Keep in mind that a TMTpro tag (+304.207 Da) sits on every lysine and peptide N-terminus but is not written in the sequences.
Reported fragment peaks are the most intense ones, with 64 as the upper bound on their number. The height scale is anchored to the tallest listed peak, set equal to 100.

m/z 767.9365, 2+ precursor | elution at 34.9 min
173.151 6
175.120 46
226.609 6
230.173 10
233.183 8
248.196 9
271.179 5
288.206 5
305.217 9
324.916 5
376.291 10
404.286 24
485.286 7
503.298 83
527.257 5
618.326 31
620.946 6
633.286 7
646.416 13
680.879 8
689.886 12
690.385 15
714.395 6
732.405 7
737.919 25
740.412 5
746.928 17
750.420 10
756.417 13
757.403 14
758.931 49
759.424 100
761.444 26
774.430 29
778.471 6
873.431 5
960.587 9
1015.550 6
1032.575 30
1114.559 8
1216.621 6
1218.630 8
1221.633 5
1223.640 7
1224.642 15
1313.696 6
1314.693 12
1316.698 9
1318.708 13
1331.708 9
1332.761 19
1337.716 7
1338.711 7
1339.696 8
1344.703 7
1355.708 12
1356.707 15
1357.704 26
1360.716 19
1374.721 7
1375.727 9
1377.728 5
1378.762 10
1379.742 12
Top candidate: VIEDRDSQLR (very strong, 99%)
Elemental formula: C58[13C]7H112N18[15N]2O22
Error: +9.7 ppm
Bond coverage: 7 of 9
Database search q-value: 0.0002
From protein: Nuclear pore complex protein Nup93 (Nup93, Q8BJ71)
Location: 777-786
Explained peaks: 175.120 [y(1)], 288.206 [y(2)], 503.298 [y(4)], 618.326 [y(5)], 774.430 [y(6)], 404.286 [b(1)], 646.416 [b(3)], 761.444 [b(4)], 1032.575 [b(6)], 680.879 [b(9) 2+], 271.179 [y(2)-NH3], 485.286 [y(4)-H2O], 756.417 [y(6)-H2O], 757.403 [y(6)-NH3], 1114.559 [y(9)-NH3], 1015.550 [b(6)-NH3], 376.291 [a(1)], 758.931 [prec-H2O 2+], 759.424 [prec-NH3 2+], 305.217 [intact tag]

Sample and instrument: Sample from Mus musculus. Recorded for this sample: run type: fraction series; material: neocortex; fraction: basic pH fraction 42. The digesting enzyme was trypsin. Setup: Orbitrap Exploris 480, HCD.